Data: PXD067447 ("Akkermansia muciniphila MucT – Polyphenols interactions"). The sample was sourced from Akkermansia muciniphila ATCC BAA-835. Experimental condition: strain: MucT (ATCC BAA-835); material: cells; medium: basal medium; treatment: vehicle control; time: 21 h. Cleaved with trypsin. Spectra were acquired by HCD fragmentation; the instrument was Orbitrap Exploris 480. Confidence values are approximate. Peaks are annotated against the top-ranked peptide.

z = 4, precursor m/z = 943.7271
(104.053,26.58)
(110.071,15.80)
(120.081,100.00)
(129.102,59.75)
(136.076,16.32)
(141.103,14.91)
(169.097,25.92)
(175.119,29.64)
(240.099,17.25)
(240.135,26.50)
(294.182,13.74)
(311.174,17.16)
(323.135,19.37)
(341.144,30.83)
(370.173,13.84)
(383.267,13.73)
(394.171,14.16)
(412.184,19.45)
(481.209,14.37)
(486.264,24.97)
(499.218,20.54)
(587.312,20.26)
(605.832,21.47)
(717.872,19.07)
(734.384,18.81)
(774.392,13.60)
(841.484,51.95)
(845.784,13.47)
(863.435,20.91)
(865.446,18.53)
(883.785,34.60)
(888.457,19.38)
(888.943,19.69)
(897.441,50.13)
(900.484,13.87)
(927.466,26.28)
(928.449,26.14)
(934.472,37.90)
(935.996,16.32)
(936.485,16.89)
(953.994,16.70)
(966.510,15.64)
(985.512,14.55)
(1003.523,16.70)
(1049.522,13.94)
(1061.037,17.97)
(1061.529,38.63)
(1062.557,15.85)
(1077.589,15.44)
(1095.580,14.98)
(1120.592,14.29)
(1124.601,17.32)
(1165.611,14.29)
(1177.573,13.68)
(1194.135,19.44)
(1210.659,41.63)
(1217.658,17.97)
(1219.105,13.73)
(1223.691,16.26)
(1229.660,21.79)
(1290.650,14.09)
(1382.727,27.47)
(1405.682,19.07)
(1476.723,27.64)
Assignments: 120.081 immonium F; 175.119 y1; 486.264 y4; 587.312 y5; 734.384 y6; 863.435 y7; 934.472 y8; 1290.650 b25-NH3(2+)
Hits:
1. GIEVKVPSSEVTEADVEEALNSLAEQIAEFTPVDR (0.60)
Measured neutral mass: 3770.879 Da